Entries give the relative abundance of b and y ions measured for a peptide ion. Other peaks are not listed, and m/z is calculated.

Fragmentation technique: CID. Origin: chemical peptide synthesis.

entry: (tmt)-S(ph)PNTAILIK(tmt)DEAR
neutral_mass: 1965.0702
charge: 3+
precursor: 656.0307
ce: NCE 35
mz_array: [246.156, 375.199, 397.169, 424.245, 480.787, 490.226, 537.329, 593.871, 608.264, 629.390, 679.914, 709.312, 736.935, 738.933, 780.349, 785.462, 796.447, 847.484, 860.968, 893.433, 896.487, 960.568, 1073.652]
intensity_array: [8, 8, 11, 2, 1, 4, 3, 17, 3, 100, 3, 6, 1, 10, 1, 63, 18, 11, 20, 2, 8, 1, 1]
assignment: ["y(2)", "y(3)", "b(1)", "y(5)++", "y(6)++", "y(4)", "y(7)++", "y(8)++", "b(3)", "y(9)++", "y(10)++", "b(4)", "y(11)++", "b(9)++", "b(5)", "y(12)++", "b(10)++", "y(5)", "b(11)++", "b(6)", "b(12)++", "y(6)", "y(7)"]

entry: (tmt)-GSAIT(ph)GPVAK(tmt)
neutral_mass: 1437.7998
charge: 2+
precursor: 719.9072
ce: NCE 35
mz_array: [287.192, 374.224, 376.276, 445.261, 447.313, 546.381, 558.345, 576.815, 643.434, 700.456, 739.359, 796.380, 881.469, 893.433, 992.502, 994.554, 1063.539, 1065.591]
intensity_array: [1, 3, 15, 7, 10, 2, 13, 2, 12, 100, 1, 5, 4, 2, 4, 2, 5, 1]
assignment: ["b(1)", "b(2)", "y(1)", "b(3)", "y(2)", "y(3)", "b(4)", "y(9)++", "y(4)", "y(5)", "b(5)", "b(6)", "y(6)", "b(7)", "b(8)", "y(7)", "b(9)", "y(8)"]

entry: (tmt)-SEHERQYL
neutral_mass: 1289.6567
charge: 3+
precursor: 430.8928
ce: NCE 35
mz_array: [132.102, 290.166, 292.156, 295.165, 317.202, 354.687, 356.677, 423.224, 434.727, 446.245, 498.757, 579.325, 580.288, 583.304, 708.367, 712.346]
intensity_array: [5, 2, 30, 7, 2, 2, 18, 2, 7, 33, 62, 27, 100, 7, 25, 2]
assignment: ["y(1)", "y(4)++", "b(3)++", "y(2)", "b(1)", "y(5)++", "b(4)++", "y(3)", "b(5)++", "b(2)", "b(6)++", "y(4)", "b(7)++", "b(3)", "y(5)", "b(4)"]

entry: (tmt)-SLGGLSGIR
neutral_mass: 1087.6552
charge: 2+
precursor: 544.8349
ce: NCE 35
mz_array: [175.119, 273.174, 288.203, 317.202, 330.195, 345.224, 430.286, 432.257, 487.308, 602.362, 657.413, 659.383, 744.445, 772.468, 801.467, 914.551]
intensity_array: [34, 1, 5, 36, 1, 6, 24, 8, 26, 10, 44, 54, 39, 45, 100, 56]
assignment: ["y(1)", "y(5)++", "y(2)", "b(1)", "y(7)++", "y(3)", "b(2)", "y(4)", "b(3)", "y(6)", "b(5)", "y(7)", "b(6)", "y(8)", "b(7)", "b(8)"]

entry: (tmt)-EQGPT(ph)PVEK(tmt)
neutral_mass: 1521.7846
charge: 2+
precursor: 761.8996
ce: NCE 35
mz_array: [359.213, 376.276, 487.271, 505.318, 544.293, 701.440, 822.360, 882.453, 979.506, 1018.481, 1036.528, 1147.523]
intensity_array: [4, 9, 8, 7, 8, 100, 6, 1, 3, 3, 3, 6]
assignment: ["b(1)", "y(1)", "b(2)", "y(2)", "b(3)", "y(4)", "b(5)", "y(5)", "y(6)", "b(7)", "y(7)", "b(8)"]

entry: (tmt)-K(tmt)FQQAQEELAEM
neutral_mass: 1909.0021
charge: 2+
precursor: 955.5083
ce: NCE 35
mz_array: [587.428, 595.358, 659.880, 724.401, 734.497, 780.943, 816.461, 862.555, 880.983, 990.614, 1061.651, 1189.709, 1318.752, 1447.795, 1560.879, 1631.916]
intensity_array: [4, 7, 19, 53, 4, 100, 91, 7, 42, 10, 11, 9, 6, 5, 2, 1]
assignment: ["b(1)", "b(6)++", "b(7)++", "b(8)++", "b(2)", "b(9)++", "b(10)++", "b(3)", "b(11)++", "b(4)", "b(5)", "b(6)", "b(7)", "b(8)", "b(9)", "b(10)"]

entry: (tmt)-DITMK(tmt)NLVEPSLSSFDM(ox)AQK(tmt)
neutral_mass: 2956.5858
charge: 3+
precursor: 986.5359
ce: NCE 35
mz_array: [345.197, 376.276, 458.281, 504.334, 536.271, 559.329, 575.371, 581.339, 636.329, 637.881, 687.415, 690.369, 722.407, 728.371, 792.892, 800.463, 837.434, 843.979, 898.969, 900.521, 944.037, 955.990, 1047.627, 1061.087, 1071.534, 1134.619, 1158.566, 1161.670, 1192.118, 1200.139, 1227.637, 1250.663, 1271.650, 1274.754, 1291.666, 1307.205, 1358.682, 1373.823, 1455.735, 1502.865, 1584.778, 1683.846, 1796.930, 1800.034]
intensity_array: [18, 54, 29, 21, 4, 14, 18, 4, 4, 68, 100, 11, 36, 71, 7, 36, 21, 36, 18, 54, 79, 54, 18, 14, 32, 14, 39, 11, 18, 14, 25, 14, 14, 25, 39, 11, 11, 39, 71, 46, 18, 7, 7, 7]
assignment: ["b(1)", "y(1)", "b(2)", "y(2)", "y(7)++", "b(3)", "y(3)", "b(6)++", "y(9)++", "b(7)++", "b(8)++", "b(4)", "y(4)", "y(11)++", "y(12)++", "b(10)++", "y(5)", "b(11)++", "y(14)++", "b(12)++", "b(13)++", "y(15)++", "b(5)", "b(15)++", "y(7)", "y(16)++", "y(8)", "b(6)", "b(17)++", "y(17)++", "b(18)++", "y(18)++", "y(9)", "b(7)", "b(19)++", "y(19)++", "y(10)", "b(8)", "y(11)", "b(9)", "y(12)", "y(13)", "y(14)", "b(12)"]

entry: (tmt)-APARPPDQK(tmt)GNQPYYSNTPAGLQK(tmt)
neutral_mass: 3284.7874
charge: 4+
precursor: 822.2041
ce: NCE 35
mz_array: [301.207, 313.203, 376.276, 421.768, 467.769, 469.297, 472.292, 504.334, 530.975, 573.662, 606.013, 617.418, 654.361, 660.367, 674.440, 714.721, 735.893, 738.938, 743.732, 745.477, 781.746, 784.420, 795.959, 842.530, 847.780, 859.989, 871.459, 890.466, 908.515, 928.161, 934.531, 943.577, 990.047, 995.870, 1057.620, 1071.578, 1115.094, 1144.652, 1172.116, 1176.639, 1222.640, 1307.716]
intensity_array: [4, 2, 12, 32, 37, 2, 5, 21, 4, 11, 5, 11, 2, 26, 30, 51, 2, 4, 28, 14, 81, 5, 23, 100, 4, 14, 14, 21, 2, 28, 4, 5, 11, 5, 7, 5, 7, 12, 18, 7, 14, 4]
assignment: ["b(1)", "b(4)++", "y(1)", "y(6)++", "b(7)++", "b(3)", "y(7)++", "y(2)", "b(11)+++", "b(12)+++", "b(13)+++", "y(3)", "y(10)++", "b(14)+++", "y(4)", "b(15)+++", "y(11)++", "b(10)++", "b(16)+++", "y(5)", "b(17)+++", "y(12)++", "b(11)++", "y(6)", "b(19)+++", "b(12)++", "b(20)+++", "b(21)+++", "b(13)++", "b(22)+++", "b(7)", "y(7)", "b(14)++", "y(23)+++", "y(8)", "b(15)++", "b(16)++", "y(9)", "b(17)++", "y(17)++", "b(18)++", "y(10)"]

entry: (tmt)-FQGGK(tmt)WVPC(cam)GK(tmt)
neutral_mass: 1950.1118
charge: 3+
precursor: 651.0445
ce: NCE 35
mz_array: [345.694, 376.276, 377.239, 433.297, 488.803, 505.297, 581.842, 593.328, 619.340, 631.377, 690.381, 695.407, 723.918, 759.918, 787.948, 789.449, 975.528, 976.598, 1162.677, 1261.746]
intensity_array: [4, 2, 3, 5, 6, 3, 45, 4, 1, 100, 70, 2, 5, 2, 8, 7, 2, 1, 2, 4]
assignment: ["y(4)++", "y(1)", "b(1)", "y(2)", "b(5)++", "b(2)", "b(6)++", "y(3)", "b(4)", "b(7)++", "y(4)", "y(8)++", "y(9)++", "b(9)++", "y(10)++", "y(5)", "y(6)", "b(5)", "b(6)", "b(7)"]

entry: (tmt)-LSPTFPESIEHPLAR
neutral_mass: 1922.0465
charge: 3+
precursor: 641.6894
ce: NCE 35
mz_array: [246.156, 297.180, 343.254, 359.240, 361.701, 418.243, 430.286, 456.293, 461.759, 526.280, 527.339, 574.807, 593.352, 628.387, 722.394, 734.388, 747.391, 775.455, 782.914, 790.907, 835.478, 839.456, 872.508, 874.975, 922.510, 1001.551, 1051.553, 1088.583, 1148.606, 1201.667, 1330.709]
intensity_array: [1, 13, 3, 1, 3, 4, 6, 51, 15, 3, 2, 91, 49, 25, 40, 29, 14, 100, 2, 3, 17, 5, 1, 7, 21, 10, 8, 6, 15, 2, 9]
assignment: ["y(2)", "y(5)++", "b(1)", "y(3)", "y(6)++", "y(7)++", "b(2)", "y(4)", "y(8)++", "y(9)++", "b(3)", "y(10)++", "y(5)", "b(4)", "y(6)", "b(11)++", "y(13)++", "b(5)", "b(12)++", "y(14)++", "y(7)", "b(13)++", "b(6)", "b(14)++", "y(8)", "b(7)", "y(9)", "b(8)", "y(10)", "b(9)", "b(10)"]